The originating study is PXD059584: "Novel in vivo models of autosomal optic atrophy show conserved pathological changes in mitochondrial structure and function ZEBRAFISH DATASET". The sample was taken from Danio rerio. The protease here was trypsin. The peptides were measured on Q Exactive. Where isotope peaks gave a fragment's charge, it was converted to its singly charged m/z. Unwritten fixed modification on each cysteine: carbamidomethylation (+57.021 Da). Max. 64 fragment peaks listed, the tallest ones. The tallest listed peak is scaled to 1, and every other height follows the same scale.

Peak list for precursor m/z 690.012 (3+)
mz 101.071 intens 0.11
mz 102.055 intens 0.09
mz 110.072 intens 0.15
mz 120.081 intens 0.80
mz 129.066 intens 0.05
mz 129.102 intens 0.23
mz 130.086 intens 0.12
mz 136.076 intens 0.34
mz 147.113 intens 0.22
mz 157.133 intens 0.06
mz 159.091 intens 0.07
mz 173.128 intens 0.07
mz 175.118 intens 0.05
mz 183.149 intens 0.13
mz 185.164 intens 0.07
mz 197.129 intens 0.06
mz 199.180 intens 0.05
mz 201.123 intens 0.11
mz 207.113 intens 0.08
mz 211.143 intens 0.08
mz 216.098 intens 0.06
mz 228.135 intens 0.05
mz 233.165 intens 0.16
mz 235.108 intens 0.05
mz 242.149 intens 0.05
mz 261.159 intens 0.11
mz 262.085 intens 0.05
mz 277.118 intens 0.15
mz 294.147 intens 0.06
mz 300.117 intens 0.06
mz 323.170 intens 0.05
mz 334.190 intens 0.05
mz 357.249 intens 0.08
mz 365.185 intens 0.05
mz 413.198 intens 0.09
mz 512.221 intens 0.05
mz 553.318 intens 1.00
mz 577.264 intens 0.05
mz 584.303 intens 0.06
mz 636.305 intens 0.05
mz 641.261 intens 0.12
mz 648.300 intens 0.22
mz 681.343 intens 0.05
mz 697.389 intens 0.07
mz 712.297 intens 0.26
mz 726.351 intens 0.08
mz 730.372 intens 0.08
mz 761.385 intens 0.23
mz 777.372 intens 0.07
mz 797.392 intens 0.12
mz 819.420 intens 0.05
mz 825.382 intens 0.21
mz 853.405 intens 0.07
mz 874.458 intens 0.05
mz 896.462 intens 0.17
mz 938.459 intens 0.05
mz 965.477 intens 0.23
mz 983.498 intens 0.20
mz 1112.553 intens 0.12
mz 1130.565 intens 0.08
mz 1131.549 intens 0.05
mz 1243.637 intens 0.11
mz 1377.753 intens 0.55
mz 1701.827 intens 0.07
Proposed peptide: FIAEHQAVSFLLAEM[Oxidation]AM[Oxidation]K
ID confidence: almost certain, 99%
Explained intensity: 56%
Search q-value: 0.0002
From protein: Medium-chain specific acyl-CoA dehydrogenase, mitochondrial (acadm, A2CG95)
Protein positions: 317-334
Protein's organism: Danio rerio
Observed mass: 2067.014 Da
Order not fixed by the main ion series: F1-I2, A3-Q6
Fragment matches: y1 = 147.113, y2 = 294.147, y3 = 365.185, y4 = 512.221, y5 = 641.261, y6 = 712.297, y7 = 825.382, y7²⁺ = 413.198, y8 = 938.459, b2 = 261.159, b6 = 726.351, b7 = 797.392, b8 = 896.462, b9 = 983.498, b10 = 1130.565, b11 = 1243.637, y1-H2O = 129.102, y1-NH3 = 130.086, y2-NH3 = 277.118, y5-CH4SO = 577.264, y6-CH4SO = 648.300, y7-CH4SO = 761.385, b9-H2O = 965.477, b10-H2O = 1112.553, a2 = 233.165, internal SF-CO = 207.113, internal SF = 235.108, Q immonium = 101.071, E immonium = 102.055, H immonium = 110.072, F immonium = 120.081